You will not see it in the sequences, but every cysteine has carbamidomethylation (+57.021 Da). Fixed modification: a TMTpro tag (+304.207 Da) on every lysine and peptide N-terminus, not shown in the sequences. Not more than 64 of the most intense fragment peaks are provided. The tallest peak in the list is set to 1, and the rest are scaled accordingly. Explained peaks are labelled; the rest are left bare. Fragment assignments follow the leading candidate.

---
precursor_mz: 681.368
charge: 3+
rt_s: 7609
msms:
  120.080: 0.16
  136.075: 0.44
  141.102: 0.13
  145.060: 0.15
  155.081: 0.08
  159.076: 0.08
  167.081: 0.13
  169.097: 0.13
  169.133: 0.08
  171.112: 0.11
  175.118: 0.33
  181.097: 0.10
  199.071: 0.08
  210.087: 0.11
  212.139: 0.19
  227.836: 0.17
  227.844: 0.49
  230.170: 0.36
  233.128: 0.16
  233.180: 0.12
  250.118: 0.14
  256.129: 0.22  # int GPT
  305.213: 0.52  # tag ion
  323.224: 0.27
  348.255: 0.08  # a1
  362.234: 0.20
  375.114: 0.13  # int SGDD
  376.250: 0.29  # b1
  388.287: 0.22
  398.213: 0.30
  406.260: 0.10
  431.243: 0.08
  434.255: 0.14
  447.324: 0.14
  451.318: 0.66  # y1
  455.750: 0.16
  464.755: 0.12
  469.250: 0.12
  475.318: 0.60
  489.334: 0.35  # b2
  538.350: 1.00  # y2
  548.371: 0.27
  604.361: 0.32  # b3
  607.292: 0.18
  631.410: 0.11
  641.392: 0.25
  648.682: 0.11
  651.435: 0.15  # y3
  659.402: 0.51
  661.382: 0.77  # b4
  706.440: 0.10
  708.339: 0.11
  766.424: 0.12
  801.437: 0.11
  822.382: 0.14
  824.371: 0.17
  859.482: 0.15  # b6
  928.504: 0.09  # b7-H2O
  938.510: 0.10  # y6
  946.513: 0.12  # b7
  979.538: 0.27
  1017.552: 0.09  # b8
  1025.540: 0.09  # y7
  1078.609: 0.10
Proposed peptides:
* AIN(+0.98)GPTSASGDDISK, 99%
Modifications: deamidation on N3
Calculated mass: 2041.0825 Da
Matched intensity: 37%
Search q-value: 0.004
Protein: RNA-binding protein FXR1 (FXR1, P51114)
Position in protein: 579-593
Protein's organism: Homo sapiens
Neutral mass: 2041.082 Da
Residues the ladder does not order: P5-T6, G10-D12

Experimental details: Source species: Homo sapiens. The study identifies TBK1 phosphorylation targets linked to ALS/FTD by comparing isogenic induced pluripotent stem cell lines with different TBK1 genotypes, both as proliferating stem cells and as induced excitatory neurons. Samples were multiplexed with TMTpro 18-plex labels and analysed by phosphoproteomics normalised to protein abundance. Conditions of this sample: method: TMTpro 18-plex, Orbitrap HCD MS2. Digested with trypsin. Dissociation method: HCD.